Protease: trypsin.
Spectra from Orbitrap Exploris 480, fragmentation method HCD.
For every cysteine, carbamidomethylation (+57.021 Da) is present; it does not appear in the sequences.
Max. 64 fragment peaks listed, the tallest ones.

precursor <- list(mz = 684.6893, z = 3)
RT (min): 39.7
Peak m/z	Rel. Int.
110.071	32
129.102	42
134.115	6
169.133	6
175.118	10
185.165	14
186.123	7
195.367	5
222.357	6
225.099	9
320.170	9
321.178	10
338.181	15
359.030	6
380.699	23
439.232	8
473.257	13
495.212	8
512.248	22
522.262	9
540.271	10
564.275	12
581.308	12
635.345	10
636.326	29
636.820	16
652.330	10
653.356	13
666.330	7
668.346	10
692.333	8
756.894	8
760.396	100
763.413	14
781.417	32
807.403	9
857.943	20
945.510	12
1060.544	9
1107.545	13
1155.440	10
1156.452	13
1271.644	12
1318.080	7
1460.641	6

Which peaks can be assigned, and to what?
y_1 = 175.118, y_5 = 564.275, y_7 = 760.396, y_7^2 = 380.699, y_9 = 945.510, y_9^2 = 473.257, y_10 = 1060.544, y_12 = 1271.644, y_12^2 = 636.326, y_14^2 = 756.894, y_15^2 = 807.403, y_16^2 = 857.943, b_3 = 338.181, b_4 = 439.232, b_5 = 540.271, b_6 = 653.356, b_7 = 781.417, b_10 = 1107.545, b_3-H2O = 320.170, b_5-H2O = 522.262, b_6-H2O = 635.345, b_7-H2O = 763.413, GK internal = 186.123, SH internal = 225.099, PNDGK internal = 512.248, imm H = 110.071

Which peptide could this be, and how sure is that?
ISHTTLQPNDGKPVSSTNR, probability 99%

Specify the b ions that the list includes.
b3, b4, b5, b6, b7 and b10.

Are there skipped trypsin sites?
Zero.

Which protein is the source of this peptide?
Glycerol trinitrate reductase (RL3432, Q1MDQ7, Rhizobium johnstonii), residues 104 to 122; number of other genes with the same peptide: 14.